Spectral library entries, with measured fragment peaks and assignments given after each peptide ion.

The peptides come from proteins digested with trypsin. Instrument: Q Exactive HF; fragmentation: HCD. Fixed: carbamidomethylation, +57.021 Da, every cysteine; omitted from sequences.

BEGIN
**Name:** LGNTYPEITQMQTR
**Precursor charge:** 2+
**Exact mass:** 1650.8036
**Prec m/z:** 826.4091
122.620 (443)
122.731 (233)
129.102 (258)
136.076 (724) (immonium Y)
171.076 (180)
171.113 (323) (b2+)
172.071 (186) (int(GN))
175.119 (529) (y1+)
187.144 (619) (int(IT-CO))
188.103 (187) (int(NT-CO))
198.087 (386) (int(NT-H2O))
215.139 (237) (int(IT))
216.098 (471) (int(NT))
227.102 (496) (int(PE))
237.123 (244) (int(TY-CO))
247.108 (185) (int(TY-H2O))
249.160 (281)
255.109 (802) (int(GNT-H2O))
265.119 (217) (int(TY))
273.120 (580) (int(GNT))
276.167 (192) (y2+)
277.154 (202)
285.156 (682) (b3+)
289.155 (318)
340.191 (324)
341.183 (326)
347.135 (167)
358.209 (214) (a4+)
368.193 (878) (b4-H2O+)
373.150 (214)
386.204 (583) (b4+)
390.175 (249)
391.161 (397)
403.199 (321)
404.226 (180) (y3+)
418.171 (283)
419.155 (162)
460.220 (188)
486.235 (612)
487.232 (211)
503.262 (393)
504.248 (887)
521.273 (366) (a5+)
531.257 (453) (b5-H2O+)
532.247 (335)
535.266 (293) (y4+)
549.269 (215) (b5+)
663.325 (334) (y5+)
760.415 (173)
764.373 (1075) (y6+)
877.457 (821) (y7+)
887.470 (185)
888.473 (297)
987.543 (168)
988.533 (190)
1006.498 (542) (y8+)
1059.526 (165)
1085.541 (168) (y9-H2O+)
1086.528 (405) (y9-NH3+)
1103.321 (202)
1103.550 (10000) (y9+)
1266.614 (1017) (y10+)
1367.666 (288) (y11+)
1437.669 (221)
END
Chance of being right: 0.99